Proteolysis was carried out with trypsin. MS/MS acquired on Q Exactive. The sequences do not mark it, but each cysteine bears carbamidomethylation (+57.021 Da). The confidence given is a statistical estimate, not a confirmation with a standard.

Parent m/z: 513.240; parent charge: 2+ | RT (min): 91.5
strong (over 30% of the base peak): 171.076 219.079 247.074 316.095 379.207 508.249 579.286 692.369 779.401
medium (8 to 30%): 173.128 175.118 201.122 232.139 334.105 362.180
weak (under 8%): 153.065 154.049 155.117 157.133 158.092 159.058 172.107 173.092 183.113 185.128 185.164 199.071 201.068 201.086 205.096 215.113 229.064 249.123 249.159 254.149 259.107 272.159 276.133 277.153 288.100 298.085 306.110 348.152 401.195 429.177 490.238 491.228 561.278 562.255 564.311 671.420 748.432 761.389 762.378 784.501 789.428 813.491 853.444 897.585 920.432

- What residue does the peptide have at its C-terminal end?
  Arginine, written R.

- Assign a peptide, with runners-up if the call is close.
    DMSLAEFGR 0.99

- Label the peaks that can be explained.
  y1 175.118; y2 232.139; y3 379.207; y4 508.249; y5 579.286; y6 692.369; y7 779.401; b2 247.074; b3 334.105; y1-17 158.092; y2-17 215.113; y3-17 362.180; y4-18 490.238; y4-17 491.228; y5-18 561.278; y5-17 562.255; y7-18 761.389; y7-17 762.378; b2-18 229.064; b3-18 316.095; b4-18 429.177; a2 219.079; a3 306.110; int(LA-28) 157.133; int(AE-28) 173.092; int(SL-28) 173.128; int(SL-18) 183.113; int(LA) 185.128; int(AE) 201.086; int(SL) 201.122; int(FG) 205.096; int(SLA-18) 254.149; int(SLA) 272.159; int(AEF) 348.152